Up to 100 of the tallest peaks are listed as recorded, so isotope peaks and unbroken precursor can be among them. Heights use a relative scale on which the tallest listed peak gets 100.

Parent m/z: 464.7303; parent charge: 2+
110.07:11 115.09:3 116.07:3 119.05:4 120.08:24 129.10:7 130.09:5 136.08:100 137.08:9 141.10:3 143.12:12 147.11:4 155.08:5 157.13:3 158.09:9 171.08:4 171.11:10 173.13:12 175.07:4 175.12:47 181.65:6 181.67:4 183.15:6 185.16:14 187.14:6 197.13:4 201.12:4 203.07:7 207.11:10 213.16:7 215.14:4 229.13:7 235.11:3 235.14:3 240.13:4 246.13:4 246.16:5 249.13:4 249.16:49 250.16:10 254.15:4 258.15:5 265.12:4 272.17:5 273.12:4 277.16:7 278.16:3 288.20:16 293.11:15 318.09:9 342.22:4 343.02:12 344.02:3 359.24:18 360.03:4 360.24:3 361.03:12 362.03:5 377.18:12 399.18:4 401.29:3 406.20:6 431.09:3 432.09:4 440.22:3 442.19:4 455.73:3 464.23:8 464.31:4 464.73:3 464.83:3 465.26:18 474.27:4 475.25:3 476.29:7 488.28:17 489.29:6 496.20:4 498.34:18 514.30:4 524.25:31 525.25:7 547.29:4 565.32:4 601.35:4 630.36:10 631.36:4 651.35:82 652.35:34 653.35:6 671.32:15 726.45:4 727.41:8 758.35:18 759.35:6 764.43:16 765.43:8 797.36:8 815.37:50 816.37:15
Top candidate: LGSFFSDR (secure)
PTMs: none
Monoisotopic mass: 927.4450 Da
Error: +1.1 ppm
Explained intensity: 28%
Bonds covered: 6 of 7
From protein: Putative amidase AmiB2 (amiB2, P9WQ97)
Protein's organism: Mycobacterium tuberculosis
Residues the ladder does not order: S6-D7
Annotation:
815.37  y7
175.12  y1
524.25  y4
120.08  F immonium
758.35  y6
816.37  y7+i
671.32  y5
143.12  a2
377.18  y3
171.11  b2
158.09  y1-NH3
797.36  y7-H2O
525.25  y4+i
759.35  y6+i
258.15  b3
399.18  y7-H2O²⁺
273.12  y2-NH3
240.13  b3-H2O
464.73  precursor²⁺
455.73  precursor-H2O²⁺

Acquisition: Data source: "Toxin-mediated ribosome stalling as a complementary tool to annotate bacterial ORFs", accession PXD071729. The sample comes from Mycobacterium tuberculosis H37Rv. Digestion of the proteins employed trypsin. Source instrument: Orbitrap Eclipse.